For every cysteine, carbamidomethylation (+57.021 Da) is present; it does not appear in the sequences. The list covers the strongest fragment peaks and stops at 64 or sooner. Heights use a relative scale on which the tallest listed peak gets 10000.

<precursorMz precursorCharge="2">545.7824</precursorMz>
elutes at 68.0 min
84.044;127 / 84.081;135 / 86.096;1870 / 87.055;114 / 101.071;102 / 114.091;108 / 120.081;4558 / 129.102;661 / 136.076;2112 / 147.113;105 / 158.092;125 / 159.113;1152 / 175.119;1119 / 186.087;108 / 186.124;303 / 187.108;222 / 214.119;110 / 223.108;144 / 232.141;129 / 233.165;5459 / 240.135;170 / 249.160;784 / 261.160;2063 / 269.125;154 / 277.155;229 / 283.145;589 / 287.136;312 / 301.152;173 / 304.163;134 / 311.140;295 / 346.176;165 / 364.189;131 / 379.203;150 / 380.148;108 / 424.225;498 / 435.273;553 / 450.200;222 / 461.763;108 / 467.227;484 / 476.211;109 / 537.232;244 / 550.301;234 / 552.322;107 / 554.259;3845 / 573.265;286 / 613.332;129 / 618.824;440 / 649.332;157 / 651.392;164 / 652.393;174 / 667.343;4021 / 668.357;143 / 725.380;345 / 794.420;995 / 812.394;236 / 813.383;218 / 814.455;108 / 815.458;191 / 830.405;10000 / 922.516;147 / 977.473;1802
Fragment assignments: y1 +R at 175.119; y2 +E at 304.163; y3 +Y at 467.227; y4 +S at 554.259; y5 +L at 667.343; y6 +Y at 830.405; y7 +F at 977.473; b2 +LF at 261.160; b3 +Y at 424.225; y1-NH3 at 158.092; y2-NH3 at 287.136; y3-NH3 at 450.200; y4-NH3 at 537.232; y5-H2O at 649.332; y6-H2O at 812.394; y6-NH3 at 813.383; a2 at 233.165; YL-CO internal at 249.160; YL internal at 277.155; FY-CO internal at 283.145; FY internal at 311.140; YLS-H2O internal at 346.176; YLS internal at 364.189; SYE internal at 380.148; imm(E-H2O) at 84.044; imm(L/I) at 86.096; imm(F) at 120.081; imm(Y) at 136.076
Possible sequences:
- LFYLSYER - firm
Modified residues: none
Calculated monoisotopic mass: 1089.5495 Da
Precursor mass error: +0.7 ppm
Share of listed intensity explained: 84%
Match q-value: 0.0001
From protein: Long chain acyl-CoA synthetase 9 (KIW84_061175, A0A9D5A3T3)
Residues: 376-383
Neutral mass: 1089.550 Da
Order not fixed by the main ion series: none

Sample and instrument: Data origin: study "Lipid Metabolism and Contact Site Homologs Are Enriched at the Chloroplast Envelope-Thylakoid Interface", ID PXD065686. Organism: Lathyrus oleraceus. Sample conditions: material: chloroplast membrane fraction; extract: sucrose gradient membrane fraction, in-gel tryptic digest. Protease for the digest: trypsin. MS used: Orbitrap Eclipse.